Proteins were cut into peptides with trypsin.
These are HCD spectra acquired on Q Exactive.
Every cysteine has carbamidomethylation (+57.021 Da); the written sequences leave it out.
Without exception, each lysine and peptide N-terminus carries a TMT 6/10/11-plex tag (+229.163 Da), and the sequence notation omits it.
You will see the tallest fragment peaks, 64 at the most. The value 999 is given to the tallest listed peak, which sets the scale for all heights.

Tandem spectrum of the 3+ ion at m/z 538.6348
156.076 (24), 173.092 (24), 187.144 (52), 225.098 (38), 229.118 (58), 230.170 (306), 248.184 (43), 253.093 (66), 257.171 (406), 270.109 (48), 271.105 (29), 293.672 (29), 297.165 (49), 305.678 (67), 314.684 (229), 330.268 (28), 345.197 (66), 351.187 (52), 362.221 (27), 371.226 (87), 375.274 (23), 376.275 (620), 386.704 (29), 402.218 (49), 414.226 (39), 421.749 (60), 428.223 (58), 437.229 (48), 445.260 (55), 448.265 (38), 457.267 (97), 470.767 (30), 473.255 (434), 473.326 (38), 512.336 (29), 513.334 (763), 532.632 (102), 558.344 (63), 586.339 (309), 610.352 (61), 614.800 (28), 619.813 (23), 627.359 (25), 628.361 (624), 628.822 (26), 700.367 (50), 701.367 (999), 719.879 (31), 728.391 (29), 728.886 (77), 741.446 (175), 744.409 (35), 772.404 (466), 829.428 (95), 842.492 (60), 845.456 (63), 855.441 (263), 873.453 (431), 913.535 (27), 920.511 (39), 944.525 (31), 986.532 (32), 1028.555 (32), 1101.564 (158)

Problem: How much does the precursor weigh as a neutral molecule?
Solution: 1612.883 Da, from (m/z − 1.00728) × 3.

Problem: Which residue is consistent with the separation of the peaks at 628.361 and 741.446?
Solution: Here the gap is 113.085, a match for leucine or isoleucine (L/I) with its residue mass of 113.084.

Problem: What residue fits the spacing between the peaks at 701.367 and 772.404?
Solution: The gap amounts to 71.037; the matching residue is alanine (A) at residue mass 71.037.

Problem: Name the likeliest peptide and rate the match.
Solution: DGAIDATIDHK
Chance of being right: 99%

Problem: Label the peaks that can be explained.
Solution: int. AT at 173.092 | int. DH-CO at 225.098 | int. ID at 229.118 | whole tag at 230.170 | int. DH at 253.093 | y(2)++ at 257.171 | y(3)-H2O++ at 305.678 | y(3)++ at 314.684 | b(1) at 345.197 | y(4)-H2O++ at 362.221 | y(4)++ at 371.226 | y(1) at 376.275 | b(2) at 402.218 | y(5)++ at 421.749 | a(3) at 445.260 | y(6)-H2O++ at 448.265 | y(6)++ at 457.267 | b(3) at 473.255 | y(2) at 513.334 | precursor-H2O+++ at 532.632 | a(4) at 558.344 | b(4) at 586.339 | y(3)-H2O at 610.352 | b(10)++ at 619.813 | y(3) at 628.361 | b(5) at 701.367 | y(4) at 741.446 | a(6) at 744.409 | b(6) at 772.404 | y(5) at 842.492 | a(7) at 845.456 | b(7)-H2O at 855.441 | b(7) at 873.453 | y(6) at 913.535 | b(8) at 986.532 | y(7) at 1028.555 | b(9) at 1101.564